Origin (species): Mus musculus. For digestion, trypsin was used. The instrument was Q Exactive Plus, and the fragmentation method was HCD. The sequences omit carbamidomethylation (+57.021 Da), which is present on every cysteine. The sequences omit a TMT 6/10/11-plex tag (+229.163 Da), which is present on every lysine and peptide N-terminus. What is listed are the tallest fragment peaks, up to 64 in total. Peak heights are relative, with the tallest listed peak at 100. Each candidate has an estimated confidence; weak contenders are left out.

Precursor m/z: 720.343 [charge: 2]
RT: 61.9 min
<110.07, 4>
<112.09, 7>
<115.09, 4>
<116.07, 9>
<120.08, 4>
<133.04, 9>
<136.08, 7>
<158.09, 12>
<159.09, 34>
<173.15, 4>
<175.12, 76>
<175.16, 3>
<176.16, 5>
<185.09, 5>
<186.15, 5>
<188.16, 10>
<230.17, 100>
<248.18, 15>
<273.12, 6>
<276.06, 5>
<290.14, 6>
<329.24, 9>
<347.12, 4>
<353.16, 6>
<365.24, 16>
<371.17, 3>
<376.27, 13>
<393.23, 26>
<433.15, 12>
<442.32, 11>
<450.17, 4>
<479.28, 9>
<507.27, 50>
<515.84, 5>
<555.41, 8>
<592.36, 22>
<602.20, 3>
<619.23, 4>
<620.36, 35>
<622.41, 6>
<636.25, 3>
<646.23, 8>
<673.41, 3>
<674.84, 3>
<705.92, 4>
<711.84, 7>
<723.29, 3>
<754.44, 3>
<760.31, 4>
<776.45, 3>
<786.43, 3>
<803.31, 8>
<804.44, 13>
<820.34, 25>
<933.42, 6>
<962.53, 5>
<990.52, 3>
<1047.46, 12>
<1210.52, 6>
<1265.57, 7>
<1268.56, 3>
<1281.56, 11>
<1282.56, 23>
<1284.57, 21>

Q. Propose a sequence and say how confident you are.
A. YNLPSWCDR
Assignment confidence: probable, 90%

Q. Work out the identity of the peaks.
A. 230.17 (tag ion), 175.12 (y1), 507.27 (b2), 620.36 (b3), 159.09 (imm W), 393.23 (b1), 820.34 (y6), 592.36 (a3), 365.24 (a1), 804.44 (b5), 1047.46 (y8), 158.09 (y1-NH3), 433.15 (y3-NH3), 133.04 (imm C(cam)), 479.28 (a2), 646.23 (int(PSWCD)), 803.31 (y6-NH3), 112.09 (imm R-NH3), 136.08 (imm Y), 711.84 (prec-NH3++), 1265.57 (b8), 933.42 (y7), 353.16 (int(PSW-H2O)), 290.14 (y2), 273.12 (y2-NH3), 962.53 (a6), 276.06 (int(CD)), 185.09 (int(PS)), 450.17 (y3), 619.23 (y4-NH3), 347.12 (int(WC)), 776.45 (a5), 636.25 (y4), 786.43 (b5-H2O), 371.17 (int(PSW)), 990.52 (b6), 723.29 (y5)

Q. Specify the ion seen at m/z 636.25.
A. Peak m/z 636.25 -> y4: the last 4 residues (WCDR), charge 1+.

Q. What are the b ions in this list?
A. b1, b2, b3, b5, b6 and b8.

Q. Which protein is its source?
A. Phosphatidylinositol 3,4,5-trisphosphate 5-phosphatase 1 (Inpp5d, Q9ES52), residues 669 to 677.